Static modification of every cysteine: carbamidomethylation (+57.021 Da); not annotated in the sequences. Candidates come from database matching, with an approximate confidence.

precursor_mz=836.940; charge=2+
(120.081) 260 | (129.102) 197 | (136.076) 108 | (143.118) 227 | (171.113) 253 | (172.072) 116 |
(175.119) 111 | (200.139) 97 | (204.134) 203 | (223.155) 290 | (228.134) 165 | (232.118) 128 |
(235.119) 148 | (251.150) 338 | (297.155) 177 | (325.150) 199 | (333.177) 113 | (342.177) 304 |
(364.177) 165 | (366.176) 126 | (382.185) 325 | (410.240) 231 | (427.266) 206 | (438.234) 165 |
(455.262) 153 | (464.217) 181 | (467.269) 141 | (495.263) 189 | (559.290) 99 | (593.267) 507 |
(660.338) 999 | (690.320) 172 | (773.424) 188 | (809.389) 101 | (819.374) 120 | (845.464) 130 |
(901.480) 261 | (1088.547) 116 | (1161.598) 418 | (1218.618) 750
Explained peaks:
204.13	y2
333.18	y3
464.22	y4
660.34	y6
773.42	y7
901.48	y9
1161.60	y11
1218.62	y12
171.11	b2
228.13	b3
342.18	b4
455.26	b5
129.10	y1-H2O
325.15	b4-NH3
438.23	b5-NH3
143.12	a2
200.14	a3
427.27	a5
172.07	internal-GN
136.08	Y immonium
Best match: GLGNIGPYGALPVMEGK 0.99
Theoretical neutral mass: 1671.8654 Da
Share of listed intensity explained: 58%
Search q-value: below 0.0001
Precursor neutral mass: 1671.865 Da
Termini: one end was not made by the enzyme

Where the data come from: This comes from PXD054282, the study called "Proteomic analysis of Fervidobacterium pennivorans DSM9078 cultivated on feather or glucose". Sample species: Fervidobacterium pennivorans DSM 9078. Experimental condition: strain: DSM 9078; genome: CP003260. Peptides were generated by digestion with trypsin. Acquired on Orbitrap Exploris 480.